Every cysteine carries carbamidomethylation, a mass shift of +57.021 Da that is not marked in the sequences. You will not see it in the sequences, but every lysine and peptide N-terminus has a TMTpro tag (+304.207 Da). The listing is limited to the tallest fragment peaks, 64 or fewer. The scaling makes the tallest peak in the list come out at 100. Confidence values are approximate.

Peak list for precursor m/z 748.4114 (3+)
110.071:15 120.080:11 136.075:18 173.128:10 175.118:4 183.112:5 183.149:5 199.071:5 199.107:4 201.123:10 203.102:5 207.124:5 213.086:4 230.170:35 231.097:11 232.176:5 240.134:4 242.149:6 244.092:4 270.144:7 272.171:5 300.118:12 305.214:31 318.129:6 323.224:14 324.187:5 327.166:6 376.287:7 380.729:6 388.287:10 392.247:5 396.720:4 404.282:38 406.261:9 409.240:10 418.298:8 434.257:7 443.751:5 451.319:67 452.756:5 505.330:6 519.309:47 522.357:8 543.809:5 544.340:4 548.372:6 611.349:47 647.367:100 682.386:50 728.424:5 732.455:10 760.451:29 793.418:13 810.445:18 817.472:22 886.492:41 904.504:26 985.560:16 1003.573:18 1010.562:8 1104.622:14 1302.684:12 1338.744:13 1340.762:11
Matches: {"VN(+0.98)QIGSVTESLQACK": 0.65, "VN(+0.98)QIGSVTESIQACK": 0.35}
Mass alone cannot separate the I and L versions.
Neutral mass: 2242.212 Da
Annotation (first sequence): 173.128 [internal VT-CO]; 183.112 [internal VT-H2O]; 201.123 [internal VT]; 203.102 [internal TE-CO]; 213.086 [internal TE-H2O]; 231.097 [internal TE]; 242.149 [internal QI]; 244.092 [internal N(+0.98)Q]; 300.118 [internal TES-H2O]; 305.214 [whole tag]; 318.129 [internal TES]; 376.287 [a(1)]; 404.282 [b(1)]; 451.319 [y(1)]; 519.309 [b(2)]; 611.349 [y(2)]; 647.367 [b(3)]; 682.386 [y(3)]; 732.455 [a(4)]; 760.451 [b(4)]; 793.418 [y(4)-NH3]; 810.445 [y(4)]; 817.472 [b(5)]; 886.492 [b(6)-H2O]; 904.504 [b(6)]; 985.560 [b(7)-H2O]; 1003.573 [b(7)]; 1010.562 [y(6)]; 1104.622 [b(8)]; 1302.684 [b(10)-H2O]

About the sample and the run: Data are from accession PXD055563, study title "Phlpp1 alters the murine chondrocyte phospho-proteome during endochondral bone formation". In terms of species, the sample is from Mus musculus. Recorded for this sample: material: chondrocytes; extract: total protein (unenriched); fraction: 04. The digest was prepared with trypsin. These spectra were measured on Orbitrap Fusion Lumos.